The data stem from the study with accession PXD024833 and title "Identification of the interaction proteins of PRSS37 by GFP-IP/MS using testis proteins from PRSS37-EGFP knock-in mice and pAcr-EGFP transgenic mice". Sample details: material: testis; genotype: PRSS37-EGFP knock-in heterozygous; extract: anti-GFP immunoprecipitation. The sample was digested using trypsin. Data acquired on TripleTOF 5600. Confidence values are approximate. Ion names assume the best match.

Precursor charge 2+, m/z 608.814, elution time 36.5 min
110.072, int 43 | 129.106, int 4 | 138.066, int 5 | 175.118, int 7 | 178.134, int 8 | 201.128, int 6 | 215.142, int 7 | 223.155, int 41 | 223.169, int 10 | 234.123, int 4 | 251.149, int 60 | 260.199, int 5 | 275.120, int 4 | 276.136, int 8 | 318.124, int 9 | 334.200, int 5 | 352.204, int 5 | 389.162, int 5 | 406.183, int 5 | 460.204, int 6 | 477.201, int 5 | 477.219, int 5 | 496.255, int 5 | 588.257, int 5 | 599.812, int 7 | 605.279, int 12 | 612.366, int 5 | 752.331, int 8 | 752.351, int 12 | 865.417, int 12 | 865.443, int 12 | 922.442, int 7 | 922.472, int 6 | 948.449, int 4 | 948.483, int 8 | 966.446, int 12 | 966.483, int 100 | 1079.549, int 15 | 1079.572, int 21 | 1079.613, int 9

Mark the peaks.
{"110.072": "Imm-H", "175.118": "y1", "223.155": "a2", "251.149": "b2", "276.136": "FQ internal", "318.124": "y2-17", "352.204": "b3", "389.162": "y3-17", "406.183": "y3", "460.204": "y4-17", "477.219": "y4", "588.257": "y5-17", "599.812": "precursor-18(2+)", "605.279": "y5", "752.351": "y6", "865.443": "y7", "948.483": "y8-18", "966.483": "y8", "1079.572": "y9"}

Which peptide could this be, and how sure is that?
  HLTLFQAAC[Carbamidomethyl]R - confident

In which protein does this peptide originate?
Unconventional myosin-XVIIIa (Myo18a, Q9JMH9), residues 1187 to 1196.